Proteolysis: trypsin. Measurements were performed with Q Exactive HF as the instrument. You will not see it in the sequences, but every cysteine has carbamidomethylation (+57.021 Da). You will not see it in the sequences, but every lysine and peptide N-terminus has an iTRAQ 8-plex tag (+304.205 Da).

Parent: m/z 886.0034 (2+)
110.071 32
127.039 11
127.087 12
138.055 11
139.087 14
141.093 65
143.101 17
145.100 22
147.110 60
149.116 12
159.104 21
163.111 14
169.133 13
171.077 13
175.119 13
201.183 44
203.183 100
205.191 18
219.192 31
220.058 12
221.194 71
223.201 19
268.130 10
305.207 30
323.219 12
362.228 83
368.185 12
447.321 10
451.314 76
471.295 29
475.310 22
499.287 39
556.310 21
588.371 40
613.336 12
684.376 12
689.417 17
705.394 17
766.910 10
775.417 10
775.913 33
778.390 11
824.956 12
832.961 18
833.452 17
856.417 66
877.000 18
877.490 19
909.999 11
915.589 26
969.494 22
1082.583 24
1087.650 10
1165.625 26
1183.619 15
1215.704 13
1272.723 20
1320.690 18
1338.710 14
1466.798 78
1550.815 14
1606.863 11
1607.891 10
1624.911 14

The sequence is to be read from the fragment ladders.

The precursor appears at m/z 886.0034 with charge 2+; its neutral mass is 1769.992 Da.

The y series is read from the C-terminus and starts from water plus a proton (19.018):
y1 451.314: +432.296 = K(+304.21)
y2 588.371: +137.057 = H
y3 689.417: +101.046 = T
y5 915.589: +226.172 = a gap consistent with L/I + L/I
y7 1087.650: +172.061 = a gap that could be D + G
y? 1215.704: +128.054 = a gap that could be Q, or A + G
y? 1272.723: +57.019 = G
Subtracting the last y ion from MH+: 498.28 = a gap that could be G + H, after taking off the terminal +304.21

The b series goes from the N-terminus, and its starting value is a proton (1.007):
b1 362.228: +361.221 = G with the terminal +304.21
b2 499.287: +137.059 = H
b3 556.310: +57.023 = G
b4 613.336: +57.026 = G
b5 684.376: +71.040 = A
b7 856.417: +172.041 = a gap that could be D + G
b8 969.494: +113.077 = L/I
b9 1082.583: +113.089 = L/I
b10 1183.619: +101.036 = T
b11 1320.690: +137.071 = H
The whole peptide (MH+ - H2O) lies 432.30 above the last b ion, matching K(+304.21)

Combined: GHGGA<gap 172.041>LLTHK. These steps give only the mass of each gap. L is written for L/I.

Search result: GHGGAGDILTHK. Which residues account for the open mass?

- GD: calculated 172.048, observed 172.041
Total: 1770.000 Da calculated, 1769.992 Da from the precursor.

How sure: 99%
Matched peaks:
110.071 → immonium H
362.228 → b1
451.314 → y1
471.295 → a2
499.287 → b2
556.310 → b3
588.371 → y2
613.336 → b4
684.376 → b5
689.417 → y3
705.394 → y11++
856.417 → b7
877.000 → precursor-H2O++
877.490 → precursor-NH3++
915.589 → y5
969.494 → b8
1082.583 → b9
1087.650 → y7
1165.625 → b10-H2O
1183.619 → b10
1215.704 → y9
1272.723 → y10
1320.690 → b11